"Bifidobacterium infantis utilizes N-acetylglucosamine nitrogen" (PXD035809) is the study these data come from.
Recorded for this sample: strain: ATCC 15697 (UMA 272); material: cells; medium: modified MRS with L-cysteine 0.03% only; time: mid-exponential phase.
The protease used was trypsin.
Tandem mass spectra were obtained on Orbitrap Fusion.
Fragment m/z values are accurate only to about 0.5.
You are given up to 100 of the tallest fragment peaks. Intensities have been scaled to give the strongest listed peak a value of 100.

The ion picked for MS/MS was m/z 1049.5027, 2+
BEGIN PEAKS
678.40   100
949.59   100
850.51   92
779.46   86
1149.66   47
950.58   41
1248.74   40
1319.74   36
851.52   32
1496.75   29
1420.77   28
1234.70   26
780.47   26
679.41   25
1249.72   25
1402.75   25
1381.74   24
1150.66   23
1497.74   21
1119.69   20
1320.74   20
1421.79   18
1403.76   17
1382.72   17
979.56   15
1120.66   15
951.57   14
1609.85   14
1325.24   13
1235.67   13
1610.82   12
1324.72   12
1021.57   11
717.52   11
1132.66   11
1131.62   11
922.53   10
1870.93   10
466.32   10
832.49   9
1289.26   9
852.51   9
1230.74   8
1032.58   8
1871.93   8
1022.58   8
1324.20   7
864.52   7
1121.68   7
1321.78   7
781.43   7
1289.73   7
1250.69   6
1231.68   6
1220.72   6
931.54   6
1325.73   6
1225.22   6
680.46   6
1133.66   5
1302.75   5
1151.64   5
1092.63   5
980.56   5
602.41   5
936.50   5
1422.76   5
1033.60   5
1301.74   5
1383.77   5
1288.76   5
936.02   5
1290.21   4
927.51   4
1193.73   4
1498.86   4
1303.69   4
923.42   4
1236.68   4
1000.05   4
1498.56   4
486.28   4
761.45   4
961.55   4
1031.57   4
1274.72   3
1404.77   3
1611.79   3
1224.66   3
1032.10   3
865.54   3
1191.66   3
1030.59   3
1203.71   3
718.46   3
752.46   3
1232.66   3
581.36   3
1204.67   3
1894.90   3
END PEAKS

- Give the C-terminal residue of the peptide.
  It is lysine (K).

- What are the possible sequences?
  VQGGFLDFDAVVATPDMMGK
Confidence: near certain, 99%

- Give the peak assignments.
  m/z 466.32: y4
m/z 581.36: y5
m/z 602.41: b6
m/z 678.40: y6
m/z 679.41: y6+i
m/z 717.52: b7
m/z 718.46: b7+i
m/z 761.45: y7-H2O
m/z 779.46: y7
m/z 780.47: y7+i
m/z 832.49: y8-H2O
m/z 850.51: y8
m/z 851.52: y8+i
m/z 864.52: b8
m/z 865.54: b8+i
m/z 931.54: y9-H2O
m/z 936.02: y18^2
m/z 949.59: y9
m/z 950.58: y9+i
m/z 961.55: b9-H2O
m/z 979.56: b9
m/z 980.56: b9+i
m/z 1000.05: y19^2
m/z 1030.59: y10-H2O
m/z 1031.57: y10-NH3
m/z 1032.58: b10-H2O
m/z 1119.69: y11
m/z 1120.66: y11+i
m/z 1131.62: b11-H2O
m/z 1132.66: b11-NH3
m/z 1133.66: b11-NH3+i
m/z 1149.66: b11
m/z 1150.66: b11+i
m/z 1220.72: a12
m/z 1230.74: b12-H2O
m/z 1234.70: y12
m/z 1235.67: y12+i
m/z 1248.74: b12
m/z 1249.72: b12+i
m/z 1301.74: b13-H2O
m/z 1302.75: b13-NH3
m/z 1303.69: b13-NH3+i
m/z 1319.74: b13
m/z 1320.74: b13+i
m/z 1381.74: y13
m/z 1382.72: y13+i
m/z 1402.75: b14-H2O
m/z 1420.77: b14
m/z 1421.79: b14+i
m/z 1496.75: y14
m/z 1497.74: y14+i
m/z 1609.85: y15
m/z 1610.82: y15+i
m/z 1870.93: y18
m/z 1871.93: y18+i
m/z 1894.90: b18